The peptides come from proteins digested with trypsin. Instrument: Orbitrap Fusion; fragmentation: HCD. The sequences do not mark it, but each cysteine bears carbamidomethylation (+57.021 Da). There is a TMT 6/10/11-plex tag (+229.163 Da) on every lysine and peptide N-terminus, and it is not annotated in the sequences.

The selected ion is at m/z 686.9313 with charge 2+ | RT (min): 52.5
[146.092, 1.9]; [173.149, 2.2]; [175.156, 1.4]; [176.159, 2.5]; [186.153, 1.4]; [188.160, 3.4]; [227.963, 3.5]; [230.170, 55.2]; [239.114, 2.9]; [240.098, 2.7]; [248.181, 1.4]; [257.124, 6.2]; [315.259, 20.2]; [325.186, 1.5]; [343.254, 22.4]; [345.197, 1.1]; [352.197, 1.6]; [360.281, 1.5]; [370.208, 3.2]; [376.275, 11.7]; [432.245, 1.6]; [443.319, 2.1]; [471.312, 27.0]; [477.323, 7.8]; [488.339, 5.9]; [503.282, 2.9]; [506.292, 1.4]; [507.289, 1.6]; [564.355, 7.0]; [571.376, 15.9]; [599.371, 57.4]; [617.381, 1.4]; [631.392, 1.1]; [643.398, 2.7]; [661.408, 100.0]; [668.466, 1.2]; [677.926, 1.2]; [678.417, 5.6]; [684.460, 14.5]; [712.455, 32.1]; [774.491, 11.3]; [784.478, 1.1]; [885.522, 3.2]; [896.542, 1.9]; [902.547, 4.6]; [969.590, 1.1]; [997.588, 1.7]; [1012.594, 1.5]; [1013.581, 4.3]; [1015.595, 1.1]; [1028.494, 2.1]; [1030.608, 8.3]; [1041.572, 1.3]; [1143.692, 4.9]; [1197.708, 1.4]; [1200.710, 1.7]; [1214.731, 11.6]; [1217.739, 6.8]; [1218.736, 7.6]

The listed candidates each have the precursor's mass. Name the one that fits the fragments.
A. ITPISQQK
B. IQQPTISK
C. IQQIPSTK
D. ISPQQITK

Choice C (IQQIPSTK). b and y ion matches: 4 for A, 8 for B, 13 for C and 6 for D.

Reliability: firm
Assigned peaks: 230.17 tag ion, 257.12 int. QQ, 315.26 a(1), 343.25 b(1), 370.21 int. QQI, 376.28 y(1), 443.32 a(2), 471.31 b(2), 477.32 y(2), 564.36 y(3), 571.38 a(3), 599.37 b(3), 643.40 y(4)-18, 661.41 y(4), 677.93 precursor-18^2, 678.42 precursor-17^2, 684.46 a(4), 712.46 b(4), 774.49 y(5), 885.52 y(6)-17, 896.54 b(6), 902.55 y(6), 969.59 a(7), 997.59 b(7), 1012.59 y(7)-18, 1013.58 y(7)-17, 1030.61 y(7)